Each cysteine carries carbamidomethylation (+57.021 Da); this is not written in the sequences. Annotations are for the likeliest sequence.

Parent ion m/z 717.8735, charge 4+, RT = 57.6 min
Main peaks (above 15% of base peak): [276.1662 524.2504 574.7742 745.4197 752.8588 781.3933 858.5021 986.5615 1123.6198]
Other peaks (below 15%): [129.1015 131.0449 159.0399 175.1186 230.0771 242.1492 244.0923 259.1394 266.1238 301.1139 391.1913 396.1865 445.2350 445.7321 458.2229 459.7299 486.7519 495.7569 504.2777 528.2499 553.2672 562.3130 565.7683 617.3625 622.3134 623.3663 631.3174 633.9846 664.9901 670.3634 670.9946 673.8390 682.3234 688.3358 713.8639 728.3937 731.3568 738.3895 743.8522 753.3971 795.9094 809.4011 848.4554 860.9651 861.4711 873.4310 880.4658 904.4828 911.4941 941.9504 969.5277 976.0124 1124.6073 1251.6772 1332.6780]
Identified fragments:
- 131.0449: a1
- 159.0399: b1
- 175.1186: y1
- 230.0771: b2
- 242.1492: internal IQ
- 244.0923: internal NE
- 259.1394: y2-17
- 266.1238: internal QH
- 276.1662: y2
- 301.1139: b3
- 391.1913: y3
- 458.2229: internal ETLN
- 459.7299: b9^2
- 504.2777: y4
- 524.2504: b10^2
- 528.2499: b5
- 562.3130: y9^2
- 565.7683: b11-18^2
- 574.7742: b11^2
- 617.3625: y5
- 622.3134: b12-18^2
- 631.3174: b12^2
- 670.9946: b18^3
- 682.3234: b7
- 688.3358: b13^2
- 728.3937: y6-17
- 743.8522: b14-18^2
- 745.4197: y6
- 752.8588: b14^2
- 753.3971: a8
- 781.3933: b8
- 795.9094: y13-17^2
- 809.4011: b15^2
- 858.5021: y7
- 860.9651: y14^2
- 861.4711: y14^2 isotope
- 873.4310: b16^2
- 880.4658: y23^3
- 911.4941: y15^2
- 941.9504: b17^2
- 969.5277: y8-17
- 976.0124: y16^2
- 986.5615: y8
- 1123.6198: y9
- 1251.6772: y10
Best hit: [Carbamyl]-DAAARPGVHETLNEIQHQLQLLDTR
Reliability: 99%
Mods: carbamylation on the N-terminus
Molecular formula: C121H198N40O41
Precursor error: +0.4 ppm
Backbone bonds with an ion: 22 of 24
Neutral mass: 2867.465 Da
Stretches of unproven order: A4-R5, P6-G7

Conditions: The origin of the sample is Homo sapiens. The sample: clinical group: histologically normal; time: fetal; material: testis; extract: basic reversed-phase peptide fractionation; method: basic reversed-phase fractionation, LTQ Orbitrap Elite; fraction: 23. The spectra were recorded with HCD fragmentation.